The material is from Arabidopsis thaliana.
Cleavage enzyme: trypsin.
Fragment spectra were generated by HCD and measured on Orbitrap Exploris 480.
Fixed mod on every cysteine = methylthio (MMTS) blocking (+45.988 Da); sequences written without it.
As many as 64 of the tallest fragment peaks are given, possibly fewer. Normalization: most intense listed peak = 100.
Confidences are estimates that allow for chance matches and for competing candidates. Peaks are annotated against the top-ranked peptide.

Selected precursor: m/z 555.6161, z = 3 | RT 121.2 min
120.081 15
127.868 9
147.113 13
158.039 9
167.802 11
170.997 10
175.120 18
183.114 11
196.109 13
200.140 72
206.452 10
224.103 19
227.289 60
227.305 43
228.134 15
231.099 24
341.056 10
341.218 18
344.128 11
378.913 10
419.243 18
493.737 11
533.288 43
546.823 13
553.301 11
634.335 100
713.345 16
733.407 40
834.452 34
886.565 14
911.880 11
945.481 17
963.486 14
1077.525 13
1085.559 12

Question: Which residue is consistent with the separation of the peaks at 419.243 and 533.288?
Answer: They sit 114.045 apart, and that matches asparagine (N) (residue mass 114.043).

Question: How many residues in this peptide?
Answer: Number of residues: 14.

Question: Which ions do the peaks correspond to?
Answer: y1 +R = 175.120, y3 +IM = 419.243, y4 +N = 533.288, y5 +T = 634.335, y6 +V = 733.407, y7 +T = 834.452, y8 +E = 963.486, b2 +NL = 228.134, b3 +L = 341.218, y8-18 = 945.481, b5-18 = 553.301, a2 = 200.140, int. TE = 231.099

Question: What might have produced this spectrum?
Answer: NLLTEMETVTNIMR
Match confidence: 0.99